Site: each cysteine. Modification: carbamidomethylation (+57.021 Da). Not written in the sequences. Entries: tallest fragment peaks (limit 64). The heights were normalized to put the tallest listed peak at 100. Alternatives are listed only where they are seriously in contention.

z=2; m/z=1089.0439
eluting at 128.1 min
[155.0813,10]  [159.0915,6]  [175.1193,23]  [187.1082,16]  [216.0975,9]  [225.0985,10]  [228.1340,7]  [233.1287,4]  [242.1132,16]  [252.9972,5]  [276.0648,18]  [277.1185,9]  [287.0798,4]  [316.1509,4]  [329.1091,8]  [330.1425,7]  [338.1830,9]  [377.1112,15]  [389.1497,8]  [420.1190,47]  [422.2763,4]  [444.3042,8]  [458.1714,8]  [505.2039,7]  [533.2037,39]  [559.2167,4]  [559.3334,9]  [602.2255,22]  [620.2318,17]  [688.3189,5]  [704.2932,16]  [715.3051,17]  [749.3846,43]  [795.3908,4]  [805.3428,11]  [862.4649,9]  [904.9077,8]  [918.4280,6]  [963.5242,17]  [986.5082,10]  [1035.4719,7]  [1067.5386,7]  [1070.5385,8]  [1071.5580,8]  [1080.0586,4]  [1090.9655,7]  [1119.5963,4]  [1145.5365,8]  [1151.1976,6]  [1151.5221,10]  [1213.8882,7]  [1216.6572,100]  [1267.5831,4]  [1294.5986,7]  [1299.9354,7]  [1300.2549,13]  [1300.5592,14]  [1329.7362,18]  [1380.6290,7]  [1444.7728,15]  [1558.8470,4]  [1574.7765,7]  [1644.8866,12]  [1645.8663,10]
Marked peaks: y3 +FKK 422.28; y6 +PDD 749.38; y7 +L 862.46; y8 +T 963.52; y10 +GV 1119.60; y11 +P 1216.66; y12 +I 1329.74; y13 +D 1444.77; y15 +SL 1644.89; b3 +[Carbamyl]-TCD 420.12; b4 +L 533.20; b5 +S 620.23; b2-18 287.08; b5-18 602.23; b6-18 715.31; a4 505.20; PG internal 155.08; CD internal 276.06; DLS internal 316.15; CDL internal 389.15
Potential peptides:
- [Carbamyl]-TCDLSLDIPGVTLPDDFKK - highly likely
Share of listed intensity explained: 52%
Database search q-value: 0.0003
Protein match: Calponin-homology (CH) domain-containing protein (NEMVEDRAFT_v1g239614, A7RNL3)
Stretches of unproven order: T1-D3, G10-V11, P14-D16, F17-K19

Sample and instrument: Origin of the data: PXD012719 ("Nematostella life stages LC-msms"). The sample was prepared from Nematostella vectensis. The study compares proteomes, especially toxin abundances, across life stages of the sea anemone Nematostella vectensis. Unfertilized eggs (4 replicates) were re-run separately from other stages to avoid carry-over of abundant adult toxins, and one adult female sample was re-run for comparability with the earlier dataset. Protease for the digest: trypsin. Fragmentation: HCD; instrument: Q Exactive.